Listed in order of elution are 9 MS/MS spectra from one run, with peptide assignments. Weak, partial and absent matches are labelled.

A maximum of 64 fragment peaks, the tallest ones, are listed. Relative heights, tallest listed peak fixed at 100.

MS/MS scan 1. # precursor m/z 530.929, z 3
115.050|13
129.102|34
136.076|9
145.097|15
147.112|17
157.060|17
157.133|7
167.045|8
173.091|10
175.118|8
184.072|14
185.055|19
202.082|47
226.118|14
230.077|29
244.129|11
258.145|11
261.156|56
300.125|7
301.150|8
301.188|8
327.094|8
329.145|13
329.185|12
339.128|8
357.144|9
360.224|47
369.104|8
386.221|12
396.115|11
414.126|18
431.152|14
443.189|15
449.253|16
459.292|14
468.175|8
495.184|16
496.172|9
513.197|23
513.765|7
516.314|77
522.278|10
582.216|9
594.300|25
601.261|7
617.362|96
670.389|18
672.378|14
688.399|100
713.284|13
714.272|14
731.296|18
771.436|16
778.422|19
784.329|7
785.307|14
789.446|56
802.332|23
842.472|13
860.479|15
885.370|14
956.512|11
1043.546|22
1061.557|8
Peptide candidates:
1. SNN[+0.9840]NVSNATATGVVNK | 50%
2. SNNN[+0.9840]VSNATATGVVNK | 45%
Ion assignments for the first candidate: 129.102: y1-H2O, 145.097: int. AT-CO, 147.112: y1, 173.091: int. AT, 184.072: b2-H2O, 185.055: b2-NH3, 202.082: b2, 230.077: int. NN[+0.9840], 244.129: y2-NH3, 258.145: int. TGV, 261.156: y2, 301.150: int. NVS, 329.145: int. N[+0.9840]NV, 329.185: int. ATGV, 360.224: y3, 386.221: y8-H2O^2, 414.126: b4-NH3, 431.152: b4, 443.189: int. NN[+0.9840]NV, 459.292: y4, 513.197: b5-NH3, 516.314: y5, 522.278: y11-H2O^2, 617.362: y6, 670.389: y7-H2O, 688.399: y7, 713.284: b7-H2O, 714.272: b7-NH3, 731.296: b7, 771.436: y8-H2O, 784.329: b8-H2O, 785.307: b8-NH3, 789.446: y8, 802.332: b8, 842.472: y9-H2O, 860.479: y9, 885.370: b9-H2O, 956.512: y10-H2O, 1043.546: y11-H2O, 1061.557: y11

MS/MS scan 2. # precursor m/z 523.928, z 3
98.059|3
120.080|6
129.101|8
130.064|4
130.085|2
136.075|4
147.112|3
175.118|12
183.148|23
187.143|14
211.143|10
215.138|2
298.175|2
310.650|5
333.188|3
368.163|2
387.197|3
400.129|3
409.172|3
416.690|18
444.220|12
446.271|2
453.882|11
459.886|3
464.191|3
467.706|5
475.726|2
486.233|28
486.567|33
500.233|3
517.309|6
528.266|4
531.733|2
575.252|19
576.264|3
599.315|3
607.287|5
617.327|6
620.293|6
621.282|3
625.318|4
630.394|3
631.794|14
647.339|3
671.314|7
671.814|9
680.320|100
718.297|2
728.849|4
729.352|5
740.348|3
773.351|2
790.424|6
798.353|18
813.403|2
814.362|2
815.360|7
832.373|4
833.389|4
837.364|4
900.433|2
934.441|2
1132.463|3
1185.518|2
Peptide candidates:
1. LPPLSTEPN[+0.9840]RC[+57.0215]ER | 99%
Ion assignments: 175.118: y1, 183.148: a2, 211.143: b2, 298.175: int. PLS, 310.650: y4^2, 368.163: y5^2, 416.690: y6^2, 453.882: y11^3, 464.191: y3, 486.233: y12^3, 486.567: y12^3+i, 528.266: int. PLSTE, 531.733: y8^2, 575.252: y9^2, 620.293: y4, 625.318: int. PPLSTE, 631.794: y10^2, 671.314: y11-H2O^2, 671.814: y11-H2O^2+i, 680.320: y11^2, 718.297: y5-NH3, 728.849: y12^2, 729.352: y12^2+i, 814.362: y6-H2O, 832.373: y6, 1132.463: y9-NH3

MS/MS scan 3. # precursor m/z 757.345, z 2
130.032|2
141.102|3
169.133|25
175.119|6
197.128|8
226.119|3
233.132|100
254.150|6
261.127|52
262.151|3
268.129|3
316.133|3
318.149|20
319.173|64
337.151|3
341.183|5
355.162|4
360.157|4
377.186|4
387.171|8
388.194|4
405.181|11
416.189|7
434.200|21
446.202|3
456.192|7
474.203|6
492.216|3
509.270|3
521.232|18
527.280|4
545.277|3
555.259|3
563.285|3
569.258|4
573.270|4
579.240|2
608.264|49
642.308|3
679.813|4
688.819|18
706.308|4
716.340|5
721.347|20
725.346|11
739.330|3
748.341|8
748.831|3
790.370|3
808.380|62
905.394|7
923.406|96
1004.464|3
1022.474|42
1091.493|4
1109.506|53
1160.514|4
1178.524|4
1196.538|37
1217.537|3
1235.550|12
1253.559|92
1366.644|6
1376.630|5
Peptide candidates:
1. M[+15.9949]LGSSVDSLSSN[+0.9840]GSR | 99%
Ion assignments: 175.119: y1, 197.128: b2-CH4SO, 233.132: a2, 254.150: b3-CH4SO, 261.127: b2, 262.151: y2, 318.149: b3, 319.173: y3, 341.183: b4-CH4SO, 377.186: a4, 387.171: b4-H2O, 405.181: b4, 416.189: y4-H2O, 434.200: y4, 474.203: b5-H2O, 492.216: b5, 521.232: y5, 527.280: b6-CH4SO, 555.259: y11^2, 573.270: b6-H2O, 608.264: y6, 642.308: b7-CH4SO, 706.308: b7, 721.347: y7, 725.346: parent-CH4SO^2, 748.341: parent-H2O^2, 748.831: parent-NH3^2, 790.370: y8-H2O, 808.380: y8, 905.394: y9-H2O, 923.406: y9, 1004.464: y10-H2O, 1022.474: y10, 1091.493: y11-H2O, 1109.506: y11, 1178.524: y12-H2O, 1196.538: y12, 1235.550: y13-H2O, 1253.559: y13, 1366.644: y14

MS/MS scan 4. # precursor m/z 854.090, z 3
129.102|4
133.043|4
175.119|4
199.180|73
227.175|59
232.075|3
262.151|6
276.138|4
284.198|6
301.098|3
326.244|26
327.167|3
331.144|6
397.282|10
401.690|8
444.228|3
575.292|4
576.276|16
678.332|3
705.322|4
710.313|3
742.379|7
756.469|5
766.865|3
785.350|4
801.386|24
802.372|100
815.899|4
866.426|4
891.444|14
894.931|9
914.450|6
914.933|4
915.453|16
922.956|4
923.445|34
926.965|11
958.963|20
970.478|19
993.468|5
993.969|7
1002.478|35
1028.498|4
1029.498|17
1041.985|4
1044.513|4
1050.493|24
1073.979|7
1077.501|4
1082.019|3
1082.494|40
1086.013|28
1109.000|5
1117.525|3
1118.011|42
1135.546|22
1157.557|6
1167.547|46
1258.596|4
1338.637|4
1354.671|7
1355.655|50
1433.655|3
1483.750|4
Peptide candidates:
1. IIVAC[+57.0215]SAGGTM[+15.9949]KPTQNLPEGQQ[+0.9840]SR | 60%
2. IIVAC[+57.0215]SAGGTM[+15.9949]KPTQNLPEGQ[+0.9840]QSR | 40%
Ion assignments for the first candidate: 133.043: imm. C(cam), 175.119: y1, 199.180: a2, 227.175: b2, 232.075: int. AC[+57.0215], 262.151: y2, 276.138: int. M[+15.9949]K, 284.198: int. IVA, 326.244: b3, 327.167: int. PTQ, 331.144: int. VAC[+57.0215], 397.282: b4, 401.690: y7^2, 444.228: int. IVAC[+57.0215], 576.276: y5, 678.332: y12^2, 705.322: y6, 742.379: y13^2, 785.350: y7-NH3, 802.372: y7, 815.899: y14^2, 866.426: y15^2, 891.444: y17-CH4SO^2, 894.931: y16^2, 914.933: y17-NH3^2, 915.453: y8, 923.445: y17^2, 926.965: y18-CH4SO^2, 958.963: y18^2, 970.478: y19-CH4SO^2, 993.468: y19-H2O^2, 993.969: y19-NH3^2, 1002.478: y19^2, 1029.498: y9, 1050.493: y20-CH4SO^2, 1073.979: y20-NH3^2, 1077.501: b11, 1082.494: y20^2, 1086.013: y21-CH4SO^2, 1109.000: y21-H2O^2, 1118.011: y21^2, 1135.546: y22-CH4SO^2, 1157.557: y10, 1167.547: y22^2, 1258.596: y11, 1338.637: y12-NH3, 1355.655: y12, 1483.750: y13

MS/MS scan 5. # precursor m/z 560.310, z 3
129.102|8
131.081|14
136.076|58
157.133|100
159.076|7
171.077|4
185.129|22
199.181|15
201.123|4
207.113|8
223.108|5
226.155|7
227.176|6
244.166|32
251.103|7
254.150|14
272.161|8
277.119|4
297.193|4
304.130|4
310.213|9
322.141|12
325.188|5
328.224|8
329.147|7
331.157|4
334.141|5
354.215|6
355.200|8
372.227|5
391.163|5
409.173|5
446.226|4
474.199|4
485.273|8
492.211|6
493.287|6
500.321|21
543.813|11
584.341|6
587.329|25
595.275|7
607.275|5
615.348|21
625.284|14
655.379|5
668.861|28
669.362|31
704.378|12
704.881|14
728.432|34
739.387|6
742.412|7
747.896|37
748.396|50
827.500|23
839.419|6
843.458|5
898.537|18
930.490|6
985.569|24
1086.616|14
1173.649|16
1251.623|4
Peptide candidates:
1. ALSAYSTSAVIDKQPK | 90%
Ion assignments: 129.102: y1-H2O, 131.081: int. SA-CO, 136.076: imm. Y, 157.133: a2, 159.076: int. SA, 185.129: b2, 201.123: int. LS, 223.108: int. YS-CO, 226.155: y2-H2O, 244.166: y2, 251.103: int. YS, 254.150: b3-H2O, 272.161: b3, 304.130: int. SAY-H2O, 322.141: int. SAY, 325.188: b4-H2O, 354.215: y3-H2O, 355.200: y3-NH3, 372.227: y3, 409.173: int. SAYS, 485.273: int. IDKQ, 493.287: y9^2, 500.321: y4, 543.813: y10^2, 587.329: y11^2, 615.348: y5, 668.861: y12^2, 669.362: y12^2+i, 704.378: y13^2, 704.881: y13^2+i, 728.432: y6, 739.387: y14-NH3^2, 747.896: y14^2, 748.396: y14^2+i, 827.500: y7, 898.537: y8, 985.569: y9, 1086.616: y10, 1173.649: y11

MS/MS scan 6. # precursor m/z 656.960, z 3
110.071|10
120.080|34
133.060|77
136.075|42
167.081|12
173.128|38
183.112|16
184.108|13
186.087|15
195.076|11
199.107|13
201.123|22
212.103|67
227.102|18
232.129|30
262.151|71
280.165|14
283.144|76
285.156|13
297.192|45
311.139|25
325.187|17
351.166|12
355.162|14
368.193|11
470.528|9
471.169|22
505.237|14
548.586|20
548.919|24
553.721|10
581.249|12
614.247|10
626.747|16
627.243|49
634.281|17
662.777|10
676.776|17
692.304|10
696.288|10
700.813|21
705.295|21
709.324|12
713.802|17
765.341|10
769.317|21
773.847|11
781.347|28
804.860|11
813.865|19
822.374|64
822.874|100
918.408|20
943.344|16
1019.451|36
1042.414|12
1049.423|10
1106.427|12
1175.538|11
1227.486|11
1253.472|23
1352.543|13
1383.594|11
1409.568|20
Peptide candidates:
1. FYC[+57.0215]SPHQ[+0.9840]GAGM[+15.9949]VGQVTVN | 85%
2. anything else | 15%
Ion assignments: 110.071: imm. H, 120.080: imm. F, 133.060: y1, 136.075: imm. Y, 186.087: int. GAG, 232.129: y2, 283.144: a2, 285.156: int. VGQ, 311.139: b2, 471.169: b3, 553.721: b10^2, 627.243: b11^2, 676.776: b12^2, 696.288: b13-H2O^2, 705.295: b13^2, 769.317: b14^2, 1049.423: b9, 1106.427: b10, 1253.472: b11, 1352.543: b12, 1409.568: b13

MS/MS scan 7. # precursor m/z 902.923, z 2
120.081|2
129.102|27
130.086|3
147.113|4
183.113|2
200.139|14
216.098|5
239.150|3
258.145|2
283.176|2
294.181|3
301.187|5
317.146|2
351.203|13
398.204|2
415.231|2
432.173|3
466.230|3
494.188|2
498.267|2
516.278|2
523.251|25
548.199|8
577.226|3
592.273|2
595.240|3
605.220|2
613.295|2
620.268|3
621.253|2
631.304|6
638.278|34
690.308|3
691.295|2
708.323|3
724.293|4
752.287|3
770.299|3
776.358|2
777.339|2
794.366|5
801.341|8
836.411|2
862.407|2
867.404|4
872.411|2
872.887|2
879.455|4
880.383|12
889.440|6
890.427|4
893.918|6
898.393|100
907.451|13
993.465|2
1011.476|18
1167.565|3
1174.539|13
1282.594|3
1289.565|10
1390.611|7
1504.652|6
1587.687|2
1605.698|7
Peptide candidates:
1. AKTNTDYLPYN[+0.9840]GDGFK | 99%
Ion assignments: 120.081: imm. F, 129.102: y1-H2O, 130.086: y1-NH3, 147.113: y1, 183.113: b2-NH3, 200.139: b2, 216.098: int. TN, 283.176: b3-H2O, 294.181: y2, 301.187: b3, 317.146: int. TNT, 351.203: y3, 398.204: b4-NH3, 415.231: b4, 432.173: int. TNTD, 466.230: y4, 494.188: int. NTDY, 498.267: b5-H2O, 516.278: b5, 523.251: y5, 548.199: int. PYN[+0.9840]GD, 605.220: int. PYN[+0.9840]GDG, 613.295: b6-H2O, 620.268: y6-H2O, 621.253: y6-NH3, 631.304: b6, 638.278: y6, 776.358: b7-H2O, 777.339: b7-NH3, 794.366: b7, 801.341: y7, 867.404: y15^2, 879.455: a8, 880.383: y8-H2O, 889.440: b8-H2O, 890.427: b8-NH3, 893.918: parent-H2O^2, 898.393: y8, 907.451: b8, 993.465: y9-H2O, 1011.476: y9, 1167.565: b10, 1174.539: y10, 1282.594: b11, 1289.565: y11, 1390.611: y12, 1504.652: y13, 1587.687: y14-H2O, 1605.698: y14

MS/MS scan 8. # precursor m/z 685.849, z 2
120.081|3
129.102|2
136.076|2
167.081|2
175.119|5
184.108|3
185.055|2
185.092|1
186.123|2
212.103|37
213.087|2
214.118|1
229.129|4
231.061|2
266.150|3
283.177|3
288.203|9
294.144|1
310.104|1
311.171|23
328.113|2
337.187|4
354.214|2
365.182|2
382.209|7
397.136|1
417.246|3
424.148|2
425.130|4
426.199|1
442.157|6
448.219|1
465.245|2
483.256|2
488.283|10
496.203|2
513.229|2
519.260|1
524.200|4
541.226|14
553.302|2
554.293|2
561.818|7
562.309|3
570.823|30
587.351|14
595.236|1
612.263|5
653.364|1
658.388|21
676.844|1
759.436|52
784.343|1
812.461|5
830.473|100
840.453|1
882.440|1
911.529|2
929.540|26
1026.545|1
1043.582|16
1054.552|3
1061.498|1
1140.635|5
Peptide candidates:
1. N[+0.9840]DPNVATAVAELR | 98%
Ion assignments: 175.119: y1, 184.108: int. PN-CO, 185.092: int. DP-CO, 186.123: int. NV-CO, 212.103: int. PN, 213.087: int. DP, 214.118: int. NV, 231.061: b2, 288.203: y2, 310.104: b3-H2O, 311.171: int. PNV, 328.113: b3, 382.209: int. PNVA, 417.246: y3, 424.148: b4-H2O, 425.130: b4-NH3, 426.199: int. DPNV, 442.157: b4, 483.256: int. PNVAT, 488.283: y4, 513.229: a5, 524.200: b5-NH3, 541.226: b5, 554.293: int. PNVATA, 561.818: y11-H2O^2, 562.309: y11-NH3^2, 570.823: y11^2, 587.351: y5, 595.236: b6-NH3, 612.263: b6, 658.388: y6, 676.844: parent-H2O^2, 759.436: y7, 784.343: b8, 812.461: y8-H2O, 830.473: y8, 911.529: y9-H2O, 929.540: y9, 1043.582: y10, 1140.635: y11

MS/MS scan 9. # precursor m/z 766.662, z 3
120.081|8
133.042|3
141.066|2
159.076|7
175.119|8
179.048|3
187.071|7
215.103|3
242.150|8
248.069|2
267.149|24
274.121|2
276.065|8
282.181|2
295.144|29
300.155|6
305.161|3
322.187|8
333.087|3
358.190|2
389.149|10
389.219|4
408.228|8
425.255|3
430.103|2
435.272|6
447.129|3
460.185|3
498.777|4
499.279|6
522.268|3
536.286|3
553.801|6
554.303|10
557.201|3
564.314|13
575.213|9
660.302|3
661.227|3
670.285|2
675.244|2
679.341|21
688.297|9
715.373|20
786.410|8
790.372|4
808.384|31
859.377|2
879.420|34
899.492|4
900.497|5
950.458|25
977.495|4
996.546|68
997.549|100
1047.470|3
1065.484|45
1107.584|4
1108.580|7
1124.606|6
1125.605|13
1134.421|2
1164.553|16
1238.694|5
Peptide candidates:
1. GEIC[+57.0215]DIN[+0.9840]GNC[+57.0215]VDAAEDELFR | 85%
2. GEIC[+57.0215]DINGN[+0.9840]C[+57.0215]VDAAEDELFR | 15%
Ion assignments for the first candidate: 120.081: imm. F, 133.042: imm. C(cam), 159.076: a2, 175.119: y1, 187.071: b2, 300.155: b3, 305.161: y2-NH3, 322.187: y2, 389.149: int. IC[+57.0215]D, 435.272: y3, 447.129: int. N[+0.9840]GNC[+57.0215], 460.185: b4, 557.201: b5-H2O, 564.314: y4, 575.213: b5, 660.302: a6, 670.285: b6-H2O, 679.341: y5, 688.297: b6, 790.372: y6-H2O, 808.384: y6, 879.420: y7, 950.458: y8, 1047.470: y9-H2O, 1065.484: y9, 1134.421: b10, 1164.553: y10

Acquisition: organism=Lathyrus oleraceus. Conditions of this sample: material: chloroplast membrane fraction; extract: sucrose gradient membrane fraction, in-gel tryptic digest. Proteins were cut into peptides with trypsin. The instrument in this experiment was Orbitrap Eclipse.